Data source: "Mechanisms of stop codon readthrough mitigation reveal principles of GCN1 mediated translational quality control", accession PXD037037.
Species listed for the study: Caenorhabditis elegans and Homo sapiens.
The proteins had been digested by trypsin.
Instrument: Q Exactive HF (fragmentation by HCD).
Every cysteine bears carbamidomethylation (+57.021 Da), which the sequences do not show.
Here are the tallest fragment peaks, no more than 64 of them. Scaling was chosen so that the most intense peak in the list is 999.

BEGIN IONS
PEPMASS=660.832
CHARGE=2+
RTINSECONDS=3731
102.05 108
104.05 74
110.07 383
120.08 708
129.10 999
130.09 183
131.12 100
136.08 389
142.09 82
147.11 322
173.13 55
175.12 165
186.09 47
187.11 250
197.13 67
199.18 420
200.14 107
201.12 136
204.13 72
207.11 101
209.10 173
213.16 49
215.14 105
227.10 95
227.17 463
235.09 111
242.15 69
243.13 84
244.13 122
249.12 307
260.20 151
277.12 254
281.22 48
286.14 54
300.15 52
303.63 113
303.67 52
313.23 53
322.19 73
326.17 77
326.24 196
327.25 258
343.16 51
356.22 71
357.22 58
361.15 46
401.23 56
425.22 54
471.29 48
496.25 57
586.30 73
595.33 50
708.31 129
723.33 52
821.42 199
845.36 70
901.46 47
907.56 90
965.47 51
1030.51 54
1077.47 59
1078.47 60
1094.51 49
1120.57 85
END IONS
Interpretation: LLELEM(+15.99)NSDLK
Match probability: 0.90
Alternative assignments: nothing close
Modified residues: oxidation on M6 | Elemental formula: C56H97N13O21S | Bonds covered: 5 of 10
Annotation: y1 (147.11), y2 (260.20), y6 (723.33), y8 (965.47), y9 (1094.51), b2 (227.17), b3 (356.22), y1-18 (129.10), y1-17 (130.09), y3-18 (357.22), y8-64 (901.46), y9-64 (1030.51), y9-17 (1077.47), a2 (199.18), immonium E (102.05), immonium M (104.05), y9-17 isotope (1078.47)